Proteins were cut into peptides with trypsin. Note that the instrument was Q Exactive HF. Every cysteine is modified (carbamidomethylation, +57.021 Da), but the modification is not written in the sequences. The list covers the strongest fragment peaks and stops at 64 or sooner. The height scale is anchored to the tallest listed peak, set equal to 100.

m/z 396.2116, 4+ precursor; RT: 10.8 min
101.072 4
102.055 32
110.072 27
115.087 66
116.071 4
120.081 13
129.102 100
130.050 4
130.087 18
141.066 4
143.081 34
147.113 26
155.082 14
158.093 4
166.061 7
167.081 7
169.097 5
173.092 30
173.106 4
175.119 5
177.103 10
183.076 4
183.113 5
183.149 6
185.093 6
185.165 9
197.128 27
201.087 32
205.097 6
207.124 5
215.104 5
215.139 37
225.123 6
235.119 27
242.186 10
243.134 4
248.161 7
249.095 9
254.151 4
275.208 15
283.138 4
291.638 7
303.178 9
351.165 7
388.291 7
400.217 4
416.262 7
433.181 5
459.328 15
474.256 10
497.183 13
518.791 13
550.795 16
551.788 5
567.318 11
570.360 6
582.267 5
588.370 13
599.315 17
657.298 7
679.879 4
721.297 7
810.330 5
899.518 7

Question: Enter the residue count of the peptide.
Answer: The peptide is 14 residues long.

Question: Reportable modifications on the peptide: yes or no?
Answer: Yes; oxidation on M7.

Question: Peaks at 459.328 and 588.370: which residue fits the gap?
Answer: The match is glutamate (E): gap 129.042, residue mass 129.043.

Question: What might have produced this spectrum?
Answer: AAEIPHM(+15.99)DIEALKK
Estimated confidence: 0.95
Could also be: -

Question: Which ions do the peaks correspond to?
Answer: imm E at 102.055, imm H at 110.072, a2 at 115.087, y1-18 at 129.102, y1-17 at 130.087, b2 at 143.081, y1 at 147.113, y2 at 275.208, y3 at 388.291, y4 at 459.328, int(PHM(+15.99)D) at 497.183, y9-64^2 at 518.791, y9^2 at 550.795, y10-64^2 at 567.318, y5-18 at 570.360, y5 at 588.370, y10^2 at 599.315, y8-64 at 899.518

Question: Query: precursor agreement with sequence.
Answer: The error is -3.7 ppm relative to the theoretical m/z of 396.2131.

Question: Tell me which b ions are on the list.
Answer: b2.

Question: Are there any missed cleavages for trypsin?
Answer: The missed-cleavage count is 1, with no cut after K13.